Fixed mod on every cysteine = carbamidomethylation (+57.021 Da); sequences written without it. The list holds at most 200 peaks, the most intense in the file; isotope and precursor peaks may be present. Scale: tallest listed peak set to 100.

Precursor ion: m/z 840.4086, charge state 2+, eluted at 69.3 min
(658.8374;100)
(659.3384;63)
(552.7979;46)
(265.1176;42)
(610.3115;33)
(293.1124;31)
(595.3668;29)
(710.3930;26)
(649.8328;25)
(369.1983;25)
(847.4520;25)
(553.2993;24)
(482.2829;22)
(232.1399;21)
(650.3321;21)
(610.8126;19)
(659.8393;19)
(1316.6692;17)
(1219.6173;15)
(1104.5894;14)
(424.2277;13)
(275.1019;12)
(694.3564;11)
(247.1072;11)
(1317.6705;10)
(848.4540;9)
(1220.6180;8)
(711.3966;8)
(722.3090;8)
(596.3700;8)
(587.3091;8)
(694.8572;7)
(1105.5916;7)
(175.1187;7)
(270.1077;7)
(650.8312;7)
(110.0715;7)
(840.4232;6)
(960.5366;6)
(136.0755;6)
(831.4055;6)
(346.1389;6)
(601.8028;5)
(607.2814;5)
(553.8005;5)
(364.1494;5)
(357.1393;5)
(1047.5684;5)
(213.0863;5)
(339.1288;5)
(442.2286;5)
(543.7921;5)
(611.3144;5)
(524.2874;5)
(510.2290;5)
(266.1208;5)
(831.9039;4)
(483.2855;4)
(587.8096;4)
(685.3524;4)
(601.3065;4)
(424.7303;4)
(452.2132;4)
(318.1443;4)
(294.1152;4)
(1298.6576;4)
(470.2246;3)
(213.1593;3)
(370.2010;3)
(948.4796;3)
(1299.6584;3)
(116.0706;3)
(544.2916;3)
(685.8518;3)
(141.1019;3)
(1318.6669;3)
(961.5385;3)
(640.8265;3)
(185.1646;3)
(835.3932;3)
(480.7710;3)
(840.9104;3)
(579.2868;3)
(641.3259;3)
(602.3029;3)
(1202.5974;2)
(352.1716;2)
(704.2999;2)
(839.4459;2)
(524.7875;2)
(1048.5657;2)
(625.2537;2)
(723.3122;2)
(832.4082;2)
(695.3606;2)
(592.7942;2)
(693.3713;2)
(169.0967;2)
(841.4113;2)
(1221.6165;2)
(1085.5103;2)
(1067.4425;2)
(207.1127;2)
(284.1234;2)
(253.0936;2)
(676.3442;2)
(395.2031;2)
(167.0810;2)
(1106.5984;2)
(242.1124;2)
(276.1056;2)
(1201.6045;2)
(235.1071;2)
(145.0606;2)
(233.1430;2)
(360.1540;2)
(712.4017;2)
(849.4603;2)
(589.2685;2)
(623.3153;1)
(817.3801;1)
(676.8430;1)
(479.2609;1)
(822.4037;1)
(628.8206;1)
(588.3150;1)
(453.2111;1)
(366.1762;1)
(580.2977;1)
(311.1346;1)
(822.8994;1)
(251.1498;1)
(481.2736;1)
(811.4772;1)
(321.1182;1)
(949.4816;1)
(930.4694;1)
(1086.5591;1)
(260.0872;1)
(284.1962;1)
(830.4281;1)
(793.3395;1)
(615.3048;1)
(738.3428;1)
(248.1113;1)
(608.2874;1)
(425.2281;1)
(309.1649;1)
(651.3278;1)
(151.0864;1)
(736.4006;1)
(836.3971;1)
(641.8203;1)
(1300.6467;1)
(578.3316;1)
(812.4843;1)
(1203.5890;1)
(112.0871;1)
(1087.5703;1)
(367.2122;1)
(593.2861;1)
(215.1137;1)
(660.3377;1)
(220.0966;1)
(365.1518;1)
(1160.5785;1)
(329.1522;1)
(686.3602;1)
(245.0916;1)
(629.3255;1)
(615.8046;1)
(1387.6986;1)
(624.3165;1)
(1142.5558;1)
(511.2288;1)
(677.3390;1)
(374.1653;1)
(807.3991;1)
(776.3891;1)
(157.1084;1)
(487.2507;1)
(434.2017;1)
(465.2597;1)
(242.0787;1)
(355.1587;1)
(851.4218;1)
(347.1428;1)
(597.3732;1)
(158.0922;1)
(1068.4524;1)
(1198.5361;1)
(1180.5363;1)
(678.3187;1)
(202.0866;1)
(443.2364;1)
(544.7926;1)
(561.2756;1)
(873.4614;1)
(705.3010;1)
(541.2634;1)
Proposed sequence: EFANNGSLHDILHGR
Certainty: 0.90
Modified residues: none
Bonds covered: 10 of 14
Observed mass: 1678.803 Da
Specificity: one end was not made by the enzyme
Annotation:
- 175.12: y1
- 232.14: y2
- 369.20: y3
- 482.28: y4
- 595.37: y5
- 710.39: y6
- 847.45: y7
- 424.23: y7 2+
- 960.54: y8
- 480.77: y8 2+
- 1047.57: y9
- 524.29: y9 2+
- 1104.59: y10
- 552.80: y10 2+
- 1198.54: b11
- 157.11: y1-H2O
- 158.09: y1-NH3
- 215.11: y2-NH3
- 352.17: y3-NH3
- 465.26: y4-NH3
- 693.37: y6-NH3
- 830.43: y7-NH3
- 543.79: y10-H2O 2+
- 1201.60: y11-NH3
- 601.31: y11-NH3 2+
- 1067.44: b10-H2O
- 1180.54: b11-H2O
- 831.41: precursor-H2O 2+
- 366.18: int LHD
- 395.20: int GSLH
- 453.21: int SLHD
- 479.26: int LHDI
- 110.07: immonium H
- 112.09: immonium R-NH3
- 233.14: y2 M+1
- 370.20: y3 M+1
- 424.73: y7 2+ M+1
- 425.23: y7 2+ M+2
- 481.27: y8 2+ M+1
- 483.29: y4 M+1
- 524.79: y9 2+ M+1
- 544.29: y10-H2O 2+ M+1
- 544.79: y10-H2O 2+ M+2
- 553.30: y10 2+ M+1
- 553.80: y10 2+ M+2
- 596.37: y5 M+1
- 597.37: y5 M+2
- 601.80: y11-NH3 2+ M+1
- 602.30: y11-NH3 2+ M+2
- 711.40: y6 M+1
- 712.40: y6 M+2
- 831.90: precursor-H2O 2+ M+1
- 832.41: precursor-H2O 2+ M+2
- 848.45: y7 M+1
- 849.46: y7 M+2
- 961.54: y8 M+1
- 1048.57: y9 M+1
- 1068.45: b10-H2O M+1
- 1105.59: y10 M+1
- 1106.60: y10 M+2

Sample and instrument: Sample: Arabidopsis thaliana. Sample conditions: material: immunoprecipitated protein; extract: immunoprecipitation, tryptic digest. Protease used: trypsin. Tandem mass spectra were obtained on Q Exactive HF by means of HCD fragmentation.